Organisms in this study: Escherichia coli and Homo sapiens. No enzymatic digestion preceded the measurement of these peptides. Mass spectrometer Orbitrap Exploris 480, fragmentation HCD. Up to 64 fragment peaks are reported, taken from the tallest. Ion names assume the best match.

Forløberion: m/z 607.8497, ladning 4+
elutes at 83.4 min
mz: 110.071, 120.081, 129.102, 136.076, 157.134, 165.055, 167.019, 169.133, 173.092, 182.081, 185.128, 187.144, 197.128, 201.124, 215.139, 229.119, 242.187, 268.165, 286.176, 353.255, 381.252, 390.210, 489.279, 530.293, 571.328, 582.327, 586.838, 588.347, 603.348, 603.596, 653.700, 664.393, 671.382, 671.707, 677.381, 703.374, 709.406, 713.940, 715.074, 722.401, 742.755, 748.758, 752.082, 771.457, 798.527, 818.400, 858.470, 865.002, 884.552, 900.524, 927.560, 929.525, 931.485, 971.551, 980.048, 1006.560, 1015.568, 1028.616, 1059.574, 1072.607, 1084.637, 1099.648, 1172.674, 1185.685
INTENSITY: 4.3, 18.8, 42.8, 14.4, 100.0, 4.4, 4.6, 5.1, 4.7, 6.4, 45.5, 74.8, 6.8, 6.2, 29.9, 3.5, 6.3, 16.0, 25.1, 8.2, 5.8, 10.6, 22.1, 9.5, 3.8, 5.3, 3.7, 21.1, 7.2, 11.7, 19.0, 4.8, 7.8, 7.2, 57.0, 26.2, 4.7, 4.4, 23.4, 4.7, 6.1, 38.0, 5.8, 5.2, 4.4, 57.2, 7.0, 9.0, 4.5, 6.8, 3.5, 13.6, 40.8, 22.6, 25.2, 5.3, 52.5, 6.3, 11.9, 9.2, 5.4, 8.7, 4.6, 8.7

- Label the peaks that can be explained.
  157.134 = a2; 173.092 = int AT; 185.128 = b2; 187.144 = int LT-CO; 197.128 = int LT-H2O; 201.124 = int TV; 215.139 = int LT; 229.119 = int ID; 242.187 = int LK; 268.165 = b3-H2O; 286.176 = b3; 381.252 = b4-H2O; 390.210 = y3; 489.279 = y4; 530.293 = y9 2+; 586.838 = y10 2+; 588.347 = y5; 603.348 = parent-H2O 4+; 603.596 = parent-NH3 4+; 653.700 = y17 3+; 677.381 = y18 3+; 703.374 = y6; 715.074 = y19 3+; 748.758 = y20 3+; 818.400 = y7; 865.002 = y15 2+; 929.525 = y16 2+; 931.485 = y8; 980.048 = y17 2+; 1006.560 = y18-H2O 2+; 1015.568 = y18 2+; 1059.574 = y9; 1172.674 = y10

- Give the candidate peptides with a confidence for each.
  - ALTLATETVRSILKIDDVVNTR (prob. 0.99)

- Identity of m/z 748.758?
  That's y20 3+ at m/z 748.758, in other words the last 20 residues (TLATETVRSILKIDDVVNTR), charge 3+.